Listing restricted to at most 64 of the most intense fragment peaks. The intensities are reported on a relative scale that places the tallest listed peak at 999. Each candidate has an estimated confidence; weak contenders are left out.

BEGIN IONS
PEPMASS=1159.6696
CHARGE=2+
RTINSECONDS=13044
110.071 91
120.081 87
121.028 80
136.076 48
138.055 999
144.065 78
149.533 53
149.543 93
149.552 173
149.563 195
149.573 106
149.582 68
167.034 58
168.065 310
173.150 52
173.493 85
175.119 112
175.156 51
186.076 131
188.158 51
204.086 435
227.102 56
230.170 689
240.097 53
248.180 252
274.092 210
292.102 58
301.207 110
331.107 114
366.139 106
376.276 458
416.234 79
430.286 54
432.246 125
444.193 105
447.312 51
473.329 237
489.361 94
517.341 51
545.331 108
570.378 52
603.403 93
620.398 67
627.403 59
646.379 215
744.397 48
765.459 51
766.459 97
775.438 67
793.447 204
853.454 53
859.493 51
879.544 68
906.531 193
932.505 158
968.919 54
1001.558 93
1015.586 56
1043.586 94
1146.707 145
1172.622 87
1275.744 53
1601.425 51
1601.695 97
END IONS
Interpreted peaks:
376.276	y_1
489.361	y_2
603.403	y_3
766.459	y_4
879.544	y_5
1146.707	y_8
1275.744	y_9
301.207	b_1
432.246	b_2
545.331	b_3
646.379	b_4
793.447	b_5
906.531	b_6
1043.586	b_7
1172.622	b_8
775.438	b_5-H2O
517.341	a_3
110.071	H immonium
120.081	F immonium
136.076	Y immonium
230.170	intact tag
Matches:
  [TMT6plex]-AMLTFLHEPAVLYNLK[TMT6plex] - secure, 99%
Modifications: a TMT 6/10/11-plex tag on the N-terminus and a TMT 6/10/11-plex tag on K16 | Chemical formula: C104[13C]8H178N22[15N]2O26S | Calculated monoisotopic mass: 2317.3274 Da | Precursor mass error: -1.2 ppm | Intensity explained: 37% | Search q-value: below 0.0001 | Order taken from the database: P9-V11

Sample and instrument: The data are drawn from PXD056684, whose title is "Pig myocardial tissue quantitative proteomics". Biological source: Sus scrofa domesticus. Conditions of this sample: strain: Large White; material: myocardial tissue. Digestion: trypsin. The mass spectrometer used was Orbitrap Fusion, with HCD as the fragmentation method.